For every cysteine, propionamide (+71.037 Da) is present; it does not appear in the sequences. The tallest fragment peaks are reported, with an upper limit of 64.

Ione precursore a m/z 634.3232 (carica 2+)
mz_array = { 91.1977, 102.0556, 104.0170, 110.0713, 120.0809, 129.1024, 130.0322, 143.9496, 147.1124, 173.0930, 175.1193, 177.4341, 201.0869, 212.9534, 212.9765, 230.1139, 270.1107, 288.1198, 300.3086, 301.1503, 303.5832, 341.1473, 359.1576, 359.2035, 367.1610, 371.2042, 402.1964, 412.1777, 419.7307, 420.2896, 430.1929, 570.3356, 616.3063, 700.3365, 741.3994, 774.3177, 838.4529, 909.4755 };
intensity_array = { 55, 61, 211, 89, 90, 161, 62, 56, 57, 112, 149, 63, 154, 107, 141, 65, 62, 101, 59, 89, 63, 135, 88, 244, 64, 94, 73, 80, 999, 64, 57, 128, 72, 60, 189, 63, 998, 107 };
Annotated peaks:
- 175.12: y1 +R
- 741.40: y9
- 371.20: y9²⁺
- 838.45: y10 +P
- 419.73: y10²⁺
- 201.09: b2 +AE
- 288.12: b3 +S
- 359.16: b4 +A
- 430.19: b5 +A
- 270.11: b3-H2O
- 341.15: b4-H2O
- 173.09: a2
- 402.20: a5
- 230.11: internal SAA
- 102.06: immonium E
Rank 1: AESAAPPAGGGLGGR (0.90)
Error: +0.1 ppm; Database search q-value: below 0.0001; Stretches of unproven order: A1-E2, P7-G14

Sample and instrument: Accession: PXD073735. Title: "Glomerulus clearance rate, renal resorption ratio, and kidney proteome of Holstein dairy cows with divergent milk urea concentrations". The sample originates from Bos taurus. Digestion: trypsin. Mass spectrometer used: Q Exactive HF.